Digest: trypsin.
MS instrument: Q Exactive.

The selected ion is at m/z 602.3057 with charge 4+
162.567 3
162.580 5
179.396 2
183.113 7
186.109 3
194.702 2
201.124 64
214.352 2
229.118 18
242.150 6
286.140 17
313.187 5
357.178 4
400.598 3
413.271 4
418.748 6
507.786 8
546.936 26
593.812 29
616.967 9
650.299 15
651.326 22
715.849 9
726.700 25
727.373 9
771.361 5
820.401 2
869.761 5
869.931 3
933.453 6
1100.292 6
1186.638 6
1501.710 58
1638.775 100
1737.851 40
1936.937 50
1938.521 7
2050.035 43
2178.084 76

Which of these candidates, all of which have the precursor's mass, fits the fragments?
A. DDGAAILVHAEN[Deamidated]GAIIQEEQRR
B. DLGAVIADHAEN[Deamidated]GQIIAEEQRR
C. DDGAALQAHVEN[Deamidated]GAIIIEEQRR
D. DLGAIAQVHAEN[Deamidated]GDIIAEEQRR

Answer: D, DLGAIAQVHAEN[Deamidated]GDIIAEEQRR. The matched b and y ions number 0 for A, 7 for B, 0 for C and 16 for D.

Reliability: confident, 99%
Fragment annotation:
* 507.786 = y8^2
* 593.812 = y10^2
* 651.326 = y11^2
* 715.849 = y12^2
* 1501.710 = y13
* 1638.775 = y14
* 546.936 = y14^3
* 1737.851 = y15
* 933.453 = y16^2
* 1936.937 = y17
* 2050.035 = y18
* 2178.084 = y20
* 726.700 = y20^3
* 229.118 = b2
* 286.140 = b3
* 357.178 = b4
* 771.361 = y6-17
* 201.124 = a2
* 242.150 = internal-LGA
* 313.187 = internal-IAQ